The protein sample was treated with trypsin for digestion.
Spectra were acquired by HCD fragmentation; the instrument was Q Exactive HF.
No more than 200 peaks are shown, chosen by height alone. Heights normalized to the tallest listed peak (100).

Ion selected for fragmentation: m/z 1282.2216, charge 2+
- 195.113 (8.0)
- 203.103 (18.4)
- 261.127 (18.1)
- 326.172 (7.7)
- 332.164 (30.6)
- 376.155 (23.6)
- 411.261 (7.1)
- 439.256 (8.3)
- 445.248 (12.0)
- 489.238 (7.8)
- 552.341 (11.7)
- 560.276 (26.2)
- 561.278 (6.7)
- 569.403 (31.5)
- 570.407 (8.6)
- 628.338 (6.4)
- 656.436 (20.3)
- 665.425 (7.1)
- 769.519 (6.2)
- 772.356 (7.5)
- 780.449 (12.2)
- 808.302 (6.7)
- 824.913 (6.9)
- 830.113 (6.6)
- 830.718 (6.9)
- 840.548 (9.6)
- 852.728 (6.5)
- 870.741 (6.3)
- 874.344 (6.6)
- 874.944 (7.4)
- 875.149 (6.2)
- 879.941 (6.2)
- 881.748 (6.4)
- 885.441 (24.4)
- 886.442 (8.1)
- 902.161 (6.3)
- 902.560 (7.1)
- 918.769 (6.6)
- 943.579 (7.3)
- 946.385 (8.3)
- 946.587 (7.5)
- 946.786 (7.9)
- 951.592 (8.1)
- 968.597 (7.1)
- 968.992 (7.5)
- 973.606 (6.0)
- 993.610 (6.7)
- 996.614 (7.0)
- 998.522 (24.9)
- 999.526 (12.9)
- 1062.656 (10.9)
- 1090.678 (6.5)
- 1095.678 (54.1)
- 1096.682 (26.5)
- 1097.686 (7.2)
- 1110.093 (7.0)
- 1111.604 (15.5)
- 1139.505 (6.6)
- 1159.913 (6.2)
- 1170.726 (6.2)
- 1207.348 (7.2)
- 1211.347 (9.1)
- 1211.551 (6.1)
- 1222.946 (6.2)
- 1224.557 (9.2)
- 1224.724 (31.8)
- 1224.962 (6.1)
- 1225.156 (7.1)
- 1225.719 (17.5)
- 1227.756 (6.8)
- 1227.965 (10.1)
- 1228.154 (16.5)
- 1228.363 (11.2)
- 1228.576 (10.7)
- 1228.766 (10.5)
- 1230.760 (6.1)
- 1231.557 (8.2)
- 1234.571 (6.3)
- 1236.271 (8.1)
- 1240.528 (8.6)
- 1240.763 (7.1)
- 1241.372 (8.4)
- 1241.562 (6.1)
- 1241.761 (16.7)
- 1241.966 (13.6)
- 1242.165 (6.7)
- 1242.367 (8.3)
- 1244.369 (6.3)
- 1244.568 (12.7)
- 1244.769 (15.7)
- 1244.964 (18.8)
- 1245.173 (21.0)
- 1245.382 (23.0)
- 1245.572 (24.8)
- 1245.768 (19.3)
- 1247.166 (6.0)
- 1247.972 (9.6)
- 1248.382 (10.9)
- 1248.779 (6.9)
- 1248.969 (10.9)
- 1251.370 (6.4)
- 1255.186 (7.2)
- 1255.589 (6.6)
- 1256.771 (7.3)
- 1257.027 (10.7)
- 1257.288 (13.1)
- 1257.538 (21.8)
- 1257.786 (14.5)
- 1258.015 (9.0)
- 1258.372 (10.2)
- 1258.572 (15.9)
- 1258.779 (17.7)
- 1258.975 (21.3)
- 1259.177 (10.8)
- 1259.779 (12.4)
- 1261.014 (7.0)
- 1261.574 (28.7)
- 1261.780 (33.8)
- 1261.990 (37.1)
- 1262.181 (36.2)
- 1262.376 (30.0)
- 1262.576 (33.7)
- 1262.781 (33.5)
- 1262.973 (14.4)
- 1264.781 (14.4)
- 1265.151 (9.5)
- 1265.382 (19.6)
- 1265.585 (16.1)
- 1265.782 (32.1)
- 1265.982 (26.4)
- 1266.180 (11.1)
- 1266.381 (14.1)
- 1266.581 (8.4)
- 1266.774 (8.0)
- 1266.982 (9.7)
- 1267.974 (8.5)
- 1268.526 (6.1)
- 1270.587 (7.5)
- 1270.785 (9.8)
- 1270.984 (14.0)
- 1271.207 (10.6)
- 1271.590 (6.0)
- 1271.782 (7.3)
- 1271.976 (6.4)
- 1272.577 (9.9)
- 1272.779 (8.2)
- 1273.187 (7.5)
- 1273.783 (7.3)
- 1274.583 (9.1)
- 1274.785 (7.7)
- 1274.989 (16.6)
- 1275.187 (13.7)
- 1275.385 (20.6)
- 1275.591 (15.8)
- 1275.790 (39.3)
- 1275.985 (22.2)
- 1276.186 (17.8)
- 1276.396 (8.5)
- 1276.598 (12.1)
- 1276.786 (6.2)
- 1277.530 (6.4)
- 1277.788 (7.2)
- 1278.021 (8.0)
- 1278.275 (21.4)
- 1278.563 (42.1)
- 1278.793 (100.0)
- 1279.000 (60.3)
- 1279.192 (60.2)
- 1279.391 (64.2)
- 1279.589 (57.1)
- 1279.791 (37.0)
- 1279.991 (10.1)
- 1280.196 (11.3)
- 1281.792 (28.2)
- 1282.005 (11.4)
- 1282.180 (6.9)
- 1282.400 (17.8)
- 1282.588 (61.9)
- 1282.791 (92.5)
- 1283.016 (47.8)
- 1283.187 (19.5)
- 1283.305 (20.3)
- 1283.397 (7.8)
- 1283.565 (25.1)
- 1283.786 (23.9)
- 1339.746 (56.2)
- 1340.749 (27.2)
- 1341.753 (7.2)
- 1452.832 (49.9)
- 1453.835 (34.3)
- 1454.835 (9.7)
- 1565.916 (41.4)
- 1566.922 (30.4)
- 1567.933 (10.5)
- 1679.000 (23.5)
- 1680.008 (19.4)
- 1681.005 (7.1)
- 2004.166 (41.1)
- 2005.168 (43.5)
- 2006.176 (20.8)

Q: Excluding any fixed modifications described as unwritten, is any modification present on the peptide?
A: Yes. To report: oxidation on M3.

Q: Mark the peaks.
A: 569.403 is y5, 656.436 is y6, 769.519 is y7, 840.548 is y8, 1095.678 is y11, 1224.724 is y12, 1339.746 is y13, 1452.832 is y14, 1565.916 is y15, 1679.000 is y16, 2004.166 is y19, 332.164 is b3, 445.248 is b4, 560.276 is b5, 772.356 is b7, 885.441 is b8, 998.522 is b9, 1111.604 is b10, 326.172 is int(LDP), 376.155 is int(M[+15.9949]LD), 411.261 is int(LSPI), 439.256 is int(PDLL), 489.238 is int(LM[+15.9949]LD), 552.341 is int(PDLLL), 665.425 is int(PDLLLL), 561.278 is b5 isotope, 570.407 is y5 isotope, 886.442 is b8 isotope, 999.526 is b9 isotope, 1096.682 is y11 isotope, 1097.686 is y11 2nd isotope, 1225.719 is y12 isotope, 1340.749 is y13 isotope, 1341.753 is y13 2nd isotope, 1453.835 is y14 isotope, 1454.835 is y14 2nd isotope, 1566.922 is y15 isotope, 1567.933 is y15 2nd isotope, 1680.008 is y16 isotope, 1681.005 is y16 2nd isotope, 2005.168 is y19 isotope, 2006.176 is y19 2nd isotope

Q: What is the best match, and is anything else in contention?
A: ALM[+15.9949]LDPDLLLLDEPSAALSPILVK
Estimated confidence: very high, 99%

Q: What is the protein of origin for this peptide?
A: High-affinity branched-chain amino acid transport ATP-binding protein BraG (livF, P73650), residues 150 to 173.

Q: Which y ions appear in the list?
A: y5, y6, y7, y8, y11, y12, y13, y14, y15, y16 and y19.

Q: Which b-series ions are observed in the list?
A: b3, b4, b5, b7, b8, b9 and b10.